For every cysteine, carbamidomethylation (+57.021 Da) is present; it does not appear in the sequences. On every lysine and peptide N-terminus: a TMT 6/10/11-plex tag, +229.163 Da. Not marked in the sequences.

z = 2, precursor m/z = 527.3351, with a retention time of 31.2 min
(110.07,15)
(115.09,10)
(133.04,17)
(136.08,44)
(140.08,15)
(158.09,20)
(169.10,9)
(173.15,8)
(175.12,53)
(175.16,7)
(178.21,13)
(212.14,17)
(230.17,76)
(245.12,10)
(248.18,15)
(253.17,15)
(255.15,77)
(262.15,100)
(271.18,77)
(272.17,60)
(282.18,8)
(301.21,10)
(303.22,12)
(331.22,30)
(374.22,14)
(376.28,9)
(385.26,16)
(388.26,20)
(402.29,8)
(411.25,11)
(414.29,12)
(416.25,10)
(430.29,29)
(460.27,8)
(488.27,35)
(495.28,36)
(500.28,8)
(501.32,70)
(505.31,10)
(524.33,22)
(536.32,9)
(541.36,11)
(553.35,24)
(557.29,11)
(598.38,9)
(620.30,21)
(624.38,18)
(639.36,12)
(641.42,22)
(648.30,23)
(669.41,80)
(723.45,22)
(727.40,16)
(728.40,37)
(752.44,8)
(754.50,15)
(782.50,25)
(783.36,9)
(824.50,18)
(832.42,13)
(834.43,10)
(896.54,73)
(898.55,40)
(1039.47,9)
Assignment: TVAPALPR
Est. probability: 0.99
Mods: only the fixed ones | Formula: C45[13C]4H85N12[15N]O12 | Error: +1.1 ppm | Matched intensity: 44% | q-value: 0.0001 | From protein: Endoplasmic reticulum junction formation protein lunapark (Lnpk, Q7TQ95) | Observed mass: 1052.656 Da | Residues whose order the peaks leave open: none
Assigned peaks:
b5: 669.41
y2-NH3: 255.15
cleaved tag: 230.17
b3: 501.32
y2: 272.17
y1: 175.12
b1: 331.22
b2: 430.29
b6: 782.50
y5: 553.35
y7: 723.45
a5: 641.42
y1-NH3: 158.09
y6: 624.38
y3: 385.26
a6: 754.50
a1: 303.22
b4: 598.38
y5-NH3: 536.32
a2: 402.29
internal-PAL: 282.18

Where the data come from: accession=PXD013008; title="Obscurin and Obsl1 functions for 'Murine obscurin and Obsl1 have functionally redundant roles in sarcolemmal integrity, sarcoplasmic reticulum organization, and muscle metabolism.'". Sample source (organism): Mus musculus. Whole muscle lysed, acto-myosin removed by precipitation, trypsin digest, isobaric TMT labelling, pooled and fractionated by high pH reverse phase; nano UPLC C18 on Orbitrap with HCD and EThcD fragmentation. Experimental condition: run type: fraction series; material: soleus muscle. Enzyme: trypsin. Mass spectrometer LTQ Orbitrap Elite, fragmentation HCD.